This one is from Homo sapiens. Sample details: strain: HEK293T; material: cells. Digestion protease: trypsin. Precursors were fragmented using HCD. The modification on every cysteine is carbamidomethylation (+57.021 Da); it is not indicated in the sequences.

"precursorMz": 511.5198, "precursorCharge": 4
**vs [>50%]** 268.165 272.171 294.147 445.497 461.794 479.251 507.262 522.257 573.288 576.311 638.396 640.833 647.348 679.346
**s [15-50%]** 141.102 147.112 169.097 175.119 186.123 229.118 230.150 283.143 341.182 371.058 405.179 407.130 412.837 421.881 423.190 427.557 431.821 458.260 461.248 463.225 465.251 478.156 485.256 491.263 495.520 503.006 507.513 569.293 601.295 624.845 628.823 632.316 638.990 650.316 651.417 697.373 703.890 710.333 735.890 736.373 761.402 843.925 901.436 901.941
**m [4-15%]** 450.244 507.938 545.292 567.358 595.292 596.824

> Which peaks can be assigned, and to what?
147.112 y1+ +K, 294.147 y2+ +M(+15.99), 423.190 y3+ +E, 522.257 y4+ +V, 650.316 y5+ +Q, 628.823 y10++, 679.346 y11++ +T, 735.890 y12++ +L, 843.925 y14++ +SE, 901.436 y15++ +D, 601.295 y15+++, 638.990 y16+++ +L, 573.288 b5+, 576.311 b10++, 640.833 b11++ +E, 427.557 b11+++, 697.373 b12++ +L, 465.251 b12+++, 761.402 b13++ +Q, 507.938 b13+++, 230.150 y2-CH4SO+, 405.179 y3-H2O+, 458.260 y4-CH4SO+, 596.824 y10-CH4SO++, 647.348 y11-CH4SO++, 703.890 y12-CH4SO++, 545.292 a5+, 495.520 prec-CH4SO++++, 507.262 prec-NH3++++, 507.513 prec-NH3++++ M+1, 901.941 y15++ M+1

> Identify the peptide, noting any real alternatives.
* KLDSELTARHELQVEM(+15.99)K: high

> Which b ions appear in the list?
b5, b10, b11, b12 and b13.

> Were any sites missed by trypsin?
Missed cleavages: 2; C-terminal to K1 and R9.

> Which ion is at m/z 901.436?
The ion y15++ gives the peak at m/z 901.436; it corresponds to the last 15 residues (DSELTARHELQVEMK), charge 2+.

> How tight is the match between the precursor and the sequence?
The error is +1.7 ppm, given a calculated m/z of 511.5189.